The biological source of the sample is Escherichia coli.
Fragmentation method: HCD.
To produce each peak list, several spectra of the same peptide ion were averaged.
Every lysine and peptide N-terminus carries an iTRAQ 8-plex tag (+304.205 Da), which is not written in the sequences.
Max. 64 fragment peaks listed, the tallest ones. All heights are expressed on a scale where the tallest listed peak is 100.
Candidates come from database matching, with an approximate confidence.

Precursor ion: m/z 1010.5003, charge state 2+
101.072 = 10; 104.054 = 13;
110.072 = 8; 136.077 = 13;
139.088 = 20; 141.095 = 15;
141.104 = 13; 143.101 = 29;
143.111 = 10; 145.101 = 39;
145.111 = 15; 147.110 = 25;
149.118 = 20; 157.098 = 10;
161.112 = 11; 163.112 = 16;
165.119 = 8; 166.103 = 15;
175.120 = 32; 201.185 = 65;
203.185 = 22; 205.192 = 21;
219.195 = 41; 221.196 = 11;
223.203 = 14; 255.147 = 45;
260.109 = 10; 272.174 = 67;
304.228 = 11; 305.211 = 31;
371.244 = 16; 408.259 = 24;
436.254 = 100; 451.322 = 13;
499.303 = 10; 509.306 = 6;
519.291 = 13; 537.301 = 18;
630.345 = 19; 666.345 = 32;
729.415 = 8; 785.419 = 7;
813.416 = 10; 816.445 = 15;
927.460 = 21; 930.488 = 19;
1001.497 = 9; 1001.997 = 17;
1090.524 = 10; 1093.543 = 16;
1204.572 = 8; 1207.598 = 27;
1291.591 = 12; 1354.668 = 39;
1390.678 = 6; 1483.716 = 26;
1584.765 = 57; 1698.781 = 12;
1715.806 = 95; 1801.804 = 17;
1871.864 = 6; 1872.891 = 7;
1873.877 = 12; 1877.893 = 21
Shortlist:
1) MTEFNYNSVMQVPR (0.99)
Explained intensity: 55% | Bond coverage: 13 of 13 | Protein: Large ribosomal subunit protein uL5 (rplE, P62399) | Protein positions: 17-30 | Species: Escherichia coli | Residues the ladder does not order: none
Peak annotations: 101.072 imm Q | 104.054 imm M | 136.077 imm Y | 175.120 y1 | 255.147 y2-NH3 | 260.109 int. MQ | 272.174 y2 | 305.211 tag ion | 371.244 y3 | 408.259 a1 | 436.254 b1 | 499.303 y4 | 509.306 a2 | 519.291 b2-H2O | 537.301 b2 | 630.345 y5 | 666.345 b3 | 729.415 y6 | 785.419 a4 | 813.416 b4 | 816.445 y7 | 927.460 b5 | 930.488 y8 | 1001.497 parent-H2O++ | 1001.997 parent-NH3++ | 1090.524 b6 | 1093.543 y9 | 1204.572 b7 | 1207.598 y10 | 1291.591 b8 | 1354.668 y11 | 1390.678 b9 | 1483.716 y12 | 1584.765 y13